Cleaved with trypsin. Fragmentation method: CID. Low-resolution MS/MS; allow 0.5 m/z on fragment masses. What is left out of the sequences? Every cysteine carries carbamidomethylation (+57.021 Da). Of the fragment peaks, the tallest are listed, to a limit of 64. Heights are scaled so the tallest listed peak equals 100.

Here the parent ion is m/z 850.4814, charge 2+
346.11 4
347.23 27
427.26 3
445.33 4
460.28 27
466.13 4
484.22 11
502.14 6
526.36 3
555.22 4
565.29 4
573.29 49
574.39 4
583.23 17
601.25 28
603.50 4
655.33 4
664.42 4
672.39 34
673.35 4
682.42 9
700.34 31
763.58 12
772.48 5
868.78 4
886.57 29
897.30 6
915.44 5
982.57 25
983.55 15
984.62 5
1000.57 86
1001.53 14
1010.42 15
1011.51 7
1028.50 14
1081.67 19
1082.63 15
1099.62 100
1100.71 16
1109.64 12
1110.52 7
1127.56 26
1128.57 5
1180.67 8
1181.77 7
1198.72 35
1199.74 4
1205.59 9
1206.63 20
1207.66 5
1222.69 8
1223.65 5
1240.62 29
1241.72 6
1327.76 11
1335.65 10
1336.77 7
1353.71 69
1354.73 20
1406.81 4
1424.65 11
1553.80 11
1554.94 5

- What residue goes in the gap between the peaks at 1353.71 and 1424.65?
  Delta = 70.94; match: alanine (A) (residue mass 71.04).

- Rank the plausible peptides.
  {"GVSEEVVNTLVLLAEK": "99%"}

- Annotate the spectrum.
  y3: 347.23
y4: 460.28
y5: 573.29
y6: 672.39
y8: 886.57
y9: 1000.57
y10: 1099.62
y11: 1198.72
y12: 1327.76
y12++: 664.42
y14++: 772.48
b5: 502.14
b6: 601.25
b7: 700.34
b9: 915.44
b10: 1028.50
b11: 1127.56
b12: 1240.62
b13: 1353.71
b14: 1424.65
b15: 1553.80
y9-H2O: 982.57
y10-H2O: 1081.67
y11-H2O: 1180.67
y14-H2O++: 763.58
b5-H2O: 484.22
b6-H2O: 583.23
b7-H2O: 682.42
b9-H2O: 897.30
b10-H2O: 1010.42
b11-H2O: 1109.64
b12-H2O: 1222.69
b13-H2O: 1335.65
b14-H2O: 1406.81
y5 13C: 574.39
y6 13C: 673.35
y9 13C: 1001.53
y10 13C: 1100.71
b11 13C: 1128.57
y11 13C: 1199.74
b12 13C: 1241.72
b13 13C: 1354.73
b15 13C: 1554.94

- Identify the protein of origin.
  ATP synthase subunit delta (atpH, Q6MGM4, Bdellovibrio bacteriovorus), residues 70 to 85.

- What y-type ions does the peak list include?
  y3, y4, y5, y6, y8, y9, y10, y11, y12 and y14.